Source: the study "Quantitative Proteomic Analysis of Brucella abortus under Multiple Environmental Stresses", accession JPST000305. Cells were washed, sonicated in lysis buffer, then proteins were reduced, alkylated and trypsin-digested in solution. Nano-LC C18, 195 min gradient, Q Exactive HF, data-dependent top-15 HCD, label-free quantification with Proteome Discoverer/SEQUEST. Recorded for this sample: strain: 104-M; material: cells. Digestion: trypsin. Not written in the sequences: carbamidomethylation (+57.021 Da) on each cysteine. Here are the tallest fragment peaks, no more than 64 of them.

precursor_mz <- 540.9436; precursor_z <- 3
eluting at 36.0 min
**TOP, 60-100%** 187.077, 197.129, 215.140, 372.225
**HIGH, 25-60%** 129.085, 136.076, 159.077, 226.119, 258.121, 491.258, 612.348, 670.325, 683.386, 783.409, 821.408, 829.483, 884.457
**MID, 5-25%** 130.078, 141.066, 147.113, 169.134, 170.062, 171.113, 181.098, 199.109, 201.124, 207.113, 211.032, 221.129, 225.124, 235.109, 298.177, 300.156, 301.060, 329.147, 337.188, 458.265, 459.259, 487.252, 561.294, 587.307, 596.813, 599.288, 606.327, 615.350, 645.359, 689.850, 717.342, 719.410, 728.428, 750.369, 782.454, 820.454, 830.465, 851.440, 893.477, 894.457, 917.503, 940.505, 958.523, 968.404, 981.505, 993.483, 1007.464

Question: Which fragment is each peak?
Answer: 147.113 is y(1) +K, 372.225 is y(3) +PQ, 487.252 is y(4) +D, 615.350 is y(5) +K, 728.428 is y(6) +L, 829.483 is y(7) +T, 958.523 is y(8) +E, 561.294 is y(9)^2 +Y, 596.813 is y(10)^2 +A, 689.850 is y(12)^2 +GE, 300.156 is b(3) +EIG, 940.505 is y(8)-18, 225.124 is b(2)-18, 215.140 is a(2), 458.265 is int(TLKD), 136.076 is imm. Y

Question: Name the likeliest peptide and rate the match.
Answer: EIGEAYETLKDPQK [0.99]

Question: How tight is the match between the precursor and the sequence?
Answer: With a calculated m/z of 540.9420, the error comes to +2.9 ppm.

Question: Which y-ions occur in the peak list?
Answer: y1, y3, y4, y5, y6, y7, y8, y9, y10 and y12.

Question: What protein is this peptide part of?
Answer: Chaperone protein DnaJ (dnaJ, Q57AD6), residues 48 to 61.

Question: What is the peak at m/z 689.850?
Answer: The ion observed at m/z 689.850 is y(12)^2. It represents the last 12 residues (GEAYETLKDPQK), charge 2+.